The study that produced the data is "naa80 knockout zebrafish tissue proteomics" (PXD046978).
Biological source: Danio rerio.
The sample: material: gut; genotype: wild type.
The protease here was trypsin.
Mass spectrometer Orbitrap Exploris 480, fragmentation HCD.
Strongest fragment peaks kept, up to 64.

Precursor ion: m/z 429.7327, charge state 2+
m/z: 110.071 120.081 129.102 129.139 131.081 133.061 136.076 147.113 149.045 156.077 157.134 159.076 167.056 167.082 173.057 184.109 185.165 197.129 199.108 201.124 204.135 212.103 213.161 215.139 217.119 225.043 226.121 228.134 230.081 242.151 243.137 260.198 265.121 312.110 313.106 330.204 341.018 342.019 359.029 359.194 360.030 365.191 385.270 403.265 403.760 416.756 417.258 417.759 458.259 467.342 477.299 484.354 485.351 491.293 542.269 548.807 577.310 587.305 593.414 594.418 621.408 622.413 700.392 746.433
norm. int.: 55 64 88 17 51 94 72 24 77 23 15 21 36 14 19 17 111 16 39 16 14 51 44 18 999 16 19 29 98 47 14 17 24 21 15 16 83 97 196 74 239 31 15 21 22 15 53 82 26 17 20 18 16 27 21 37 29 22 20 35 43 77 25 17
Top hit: SAIEVPDK - 0.80
Precursor neutral mass: 857.451 Da
Assignments: 147.113 [y1]; 359.194 [y3]; 458.259 [y4]; 587.305 [y5]; 700.392 [y6]; 159.076 [b2]; 129.102 [y1-H2O]; 131.081 [a2]